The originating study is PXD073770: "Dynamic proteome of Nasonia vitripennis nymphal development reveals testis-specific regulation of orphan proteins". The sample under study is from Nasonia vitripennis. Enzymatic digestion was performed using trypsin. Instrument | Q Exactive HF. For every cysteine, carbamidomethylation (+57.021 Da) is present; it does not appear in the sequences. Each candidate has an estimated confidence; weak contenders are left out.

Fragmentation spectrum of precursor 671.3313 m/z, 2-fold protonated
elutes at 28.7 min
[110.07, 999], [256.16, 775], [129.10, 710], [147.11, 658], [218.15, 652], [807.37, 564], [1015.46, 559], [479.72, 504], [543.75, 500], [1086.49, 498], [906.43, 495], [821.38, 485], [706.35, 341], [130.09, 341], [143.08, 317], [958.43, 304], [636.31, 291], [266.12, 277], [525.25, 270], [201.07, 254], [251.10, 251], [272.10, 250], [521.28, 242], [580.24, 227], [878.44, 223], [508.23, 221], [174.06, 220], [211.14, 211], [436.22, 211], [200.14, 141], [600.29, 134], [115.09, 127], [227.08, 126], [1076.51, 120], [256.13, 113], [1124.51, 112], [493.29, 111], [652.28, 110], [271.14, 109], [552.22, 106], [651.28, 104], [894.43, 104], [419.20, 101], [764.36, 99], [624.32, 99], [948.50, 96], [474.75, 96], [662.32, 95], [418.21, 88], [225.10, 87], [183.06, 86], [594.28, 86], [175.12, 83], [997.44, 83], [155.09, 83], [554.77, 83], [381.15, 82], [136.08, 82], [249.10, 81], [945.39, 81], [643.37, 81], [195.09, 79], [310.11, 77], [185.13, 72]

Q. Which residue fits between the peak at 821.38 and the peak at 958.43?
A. The match is histidine (H): gap 137.05, residue mass 137.06.

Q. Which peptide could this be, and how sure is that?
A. AAIAGHDGNVW[+31.9898]AK (probable)

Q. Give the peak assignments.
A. immonium H 110.07, b3 256.16, y1-18 129.10, y1 147.11, y2 218.15, b9 807.37, y9 1015.46, y8(2+) 479.72, y10(2+) 543.75, y10 1086.49, b10 906.43, y7 821.38, y6 706.35, y1-17 130.09, b2 143.08, y8 958.43, b7 636.31, AGH internal 266.12, b6 521.28, a10 878.44, y9(2+) 508.23, y3 436.22, y2-18 200.14, y11(2+) 600.29, a2 115.09, b11 1124.51, a6 493.29, GNV internal 271.14, y3-17 419.20, p-18(2+) 662.32, y3-18 418.21, y9-18 997.44, AGHD internal 381.15, GH internal 195.09, GHD internal 310.11, AI internal 185.13

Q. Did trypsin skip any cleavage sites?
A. It has none.

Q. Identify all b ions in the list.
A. b2, b3, b6, b7, b9, b10 and b11.